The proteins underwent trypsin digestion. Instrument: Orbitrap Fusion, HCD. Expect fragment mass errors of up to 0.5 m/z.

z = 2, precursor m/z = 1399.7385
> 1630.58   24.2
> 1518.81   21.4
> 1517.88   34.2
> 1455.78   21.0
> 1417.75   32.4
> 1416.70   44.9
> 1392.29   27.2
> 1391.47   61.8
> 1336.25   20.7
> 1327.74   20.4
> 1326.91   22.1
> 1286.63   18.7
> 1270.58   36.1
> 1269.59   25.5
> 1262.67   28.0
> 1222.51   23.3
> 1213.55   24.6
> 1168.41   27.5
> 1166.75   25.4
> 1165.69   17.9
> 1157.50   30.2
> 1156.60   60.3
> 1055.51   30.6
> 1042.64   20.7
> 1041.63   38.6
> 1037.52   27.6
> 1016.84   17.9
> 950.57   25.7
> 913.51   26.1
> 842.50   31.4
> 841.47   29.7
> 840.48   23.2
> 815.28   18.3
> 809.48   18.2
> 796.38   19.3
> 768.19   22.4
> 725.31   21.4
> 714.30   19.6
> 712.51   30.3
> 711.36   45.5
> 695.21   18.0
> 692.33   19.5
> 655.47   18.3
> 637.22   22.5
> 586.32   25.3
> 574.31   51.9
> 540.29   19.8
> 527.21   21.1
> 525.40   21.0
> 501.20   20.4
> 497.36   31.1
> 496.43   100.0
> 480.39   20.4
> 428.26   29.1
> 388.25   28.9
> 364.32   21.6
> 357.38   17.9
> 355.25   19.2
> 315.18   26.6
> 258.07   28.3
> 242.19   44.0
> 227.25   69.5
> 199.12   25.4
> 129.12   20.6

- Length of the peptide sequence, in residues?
  25 residues.

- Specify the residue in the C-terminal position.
  Lysine, K.

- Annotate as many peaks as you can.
    388.25 y3
  574.31 y5
  711.36 y6
  842.50 y7
  913.51 y8
  1041.63 y9
  1156.60 y10
  1269.59 y11
  1416.70 y12
  1517.88 y13
  1286.63 y23^2
  227.25 b2
  525.40 b5
  725.31 b7
  840.48 b8
  1055.51 b10
  1262.67 b23^2
  1326.91 b24^2
  129.12 y1-H2O
  258.07 y2-NH3
  637.22 b6-NH3
  950.57 b9-H2O
  1037.52 b10-H2O
  199.12 a2
  1042.64 y9 13C
  1157.50 y10 13C
  1417.75 y12 13C
  1518.81 y13 13C

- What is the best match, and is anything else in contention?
  LLLQGEADQSLLTFIDKAMHGELQK (prob. 0.98)

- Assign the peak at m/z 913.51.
  The peak at m/z 913.51 is y8: the last 8 residues (AMHGELQK), charge 1+.

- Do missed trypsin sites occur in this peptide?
  1, on the C-terminal side of K17.